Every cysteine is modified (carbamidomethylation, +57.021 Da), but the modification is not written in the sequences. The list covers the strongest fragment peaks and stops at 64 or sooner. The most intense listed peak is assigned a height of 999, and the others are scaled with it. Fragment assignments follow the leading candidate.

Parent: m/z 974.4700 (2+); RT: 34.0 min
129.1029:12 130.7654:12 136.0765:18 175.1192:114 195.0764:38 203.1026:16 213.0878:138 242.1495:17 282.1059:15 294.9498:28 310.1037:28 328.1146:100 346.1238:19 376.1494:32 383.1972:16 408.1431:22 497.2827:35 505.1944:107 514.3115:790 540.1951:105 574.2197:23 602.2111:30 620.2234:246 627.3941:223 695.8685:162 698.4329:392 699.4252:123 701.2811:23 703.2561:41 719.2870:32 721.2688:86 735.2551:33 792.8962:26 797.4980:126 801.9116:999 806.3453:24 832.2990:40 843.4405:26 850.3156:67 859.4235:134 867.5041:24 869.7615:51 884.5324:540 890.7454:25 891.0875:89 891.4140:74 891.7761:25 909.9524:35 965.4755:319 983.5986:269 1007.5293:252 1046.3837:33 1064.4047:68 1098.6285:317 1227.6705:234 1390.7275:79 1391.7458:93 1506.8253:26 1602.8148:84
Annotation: 175.1192 = y1 | 514.3115 = y4 | 627.3941 = y5 | 698.4329 = y6 | 797.4980 = y7 | 884.5324 = y8 | 983.5986 = y9 | 1098.6285 = y10 | 1227.6705 = y11 | 1390.7275 = y12 | 695.8685 = y12 2+ | 1602.8148 = y14 | 801.9116 = y14 2+ | 859.4235 = y15 2+ | 909.9524 = y16 2+ | 346.1238 = b3 | 721.2688 = b6 | 850.3156 = b7 | 1064.4047 = b9 | 497.2827 = y4-NH3 | 867.5041 = y8-NH3 | 213.0878 = b2-H2O | 328.1146 = b3-H2O | 540.1951 = b5-H2O | 703.2561 = b6-H2O | 832.2990 = b7-H2O | 203.1026 = a2 | 376.1494 = int. PDY | 408.1431 = int. DYE | 505.1944 = int. PDYE | 620.2234 = int. PDYED | 719.2870 = int. PDYEDV | 136.0765 = imm(Y)
Putative peptide: ETDPDYEDVSVALPNKR
Confidence: 99%
Alternative assignments: none in contention
Elemental formula: C83H130N22O32
Monoisotopic mass: 1946.9222 Da
Explained intensity: 80%
Cleavages seen: 13 of 16
Source protein: YEATS domain-containing protein 2 (YEATS2, Q9ULM3)
Location: 10-26
Taxon: Homo sapiens
Precursor neutral mass: 1946.925 Da

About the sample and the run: Origin (species): Homo sapiens. Digestion of the proteins employed trypsin. MS2 fragmentation method: HCD.